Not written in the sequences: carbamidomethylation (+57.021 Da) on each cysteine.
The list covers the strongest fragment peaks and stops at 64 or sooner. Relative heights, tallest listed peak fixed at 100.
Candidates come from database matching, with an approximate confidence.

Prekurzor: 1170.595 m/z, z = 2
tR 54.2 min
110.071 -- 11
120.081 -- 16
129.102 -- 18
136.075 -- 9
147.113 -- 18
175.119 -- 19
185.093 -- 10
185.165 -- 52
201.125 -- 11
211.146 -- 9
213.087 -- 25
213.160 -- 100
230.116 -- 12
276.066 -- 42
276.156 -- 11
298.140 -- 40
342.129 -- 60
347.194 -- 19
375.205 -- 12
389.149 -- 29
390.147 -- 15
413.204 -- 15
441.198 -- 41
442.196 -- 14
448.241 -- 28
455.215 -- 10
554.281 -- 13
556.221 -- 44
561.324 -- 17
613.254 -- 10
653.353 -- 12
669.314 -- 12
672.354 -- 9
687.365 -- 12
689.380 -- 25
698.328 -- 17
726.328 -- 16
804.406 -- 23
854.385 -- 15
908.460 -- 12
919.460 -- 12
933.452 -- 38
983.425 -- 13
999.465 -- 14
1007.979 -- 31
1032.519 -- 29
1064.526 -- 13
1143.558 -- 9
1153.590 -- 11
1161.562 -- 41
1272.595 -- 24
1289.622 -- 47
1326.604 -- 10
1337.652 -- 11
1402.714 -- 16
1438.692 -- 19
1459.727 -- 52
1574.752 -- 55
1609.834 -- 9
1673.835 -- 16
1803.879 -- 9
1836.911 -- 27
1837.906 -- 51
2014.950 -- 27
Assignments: 147.113: y1 +K, 276.156: y2 +E, 347.194: y3 +A, 448.241: y4 +T, 561.324: y5 +L, 689.380: y6 +Q, 804.406: y7 +D, 933.452: y8 +E, 1032.519: y9 +V, 1161.562: y10 +E, 1289.622: y11 +Q, 1402.714: y12 +L, 1459.727: y13 +G, 1574.752: y14 +D, 1673.835: y15 +V, 2014.950: y18 +PDE, 1007.979: y18²⁺, 1064.526: y19²⁺ +L, 213.160: b2 +VL, 129.102: y1-H2O, 672.354: y6-NH3, 1143.558: y10-H2O, 1272.595: y11-NH3, 999.465: y18-NH3²⁺, 185.165: a2, 185.093: internal PD-CO, 211.146: internal LP, 213.087: internal PD, 342.129: internal PDE, 441.198: internal PDEV, 455.215: internal LPDE, 556.221: internal PDEVD
Call: VLLPDEVDGLQEVEDQLTAEK
Confidence in the match: almost certain, 99%
Competing matches: none close
PTMs: none
Chemical formula: C101H166N24O39
Explained intensity: 63%
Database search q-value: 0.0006

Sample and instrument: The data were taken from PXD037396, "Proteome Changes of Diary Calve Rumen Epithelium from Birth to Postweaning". Sample species: Bos taurus. The sample: strain: Holstein; material: rumen epithelium. For digestion, trypsin was used. These are HCD spectra acquired on Q Exactive HF.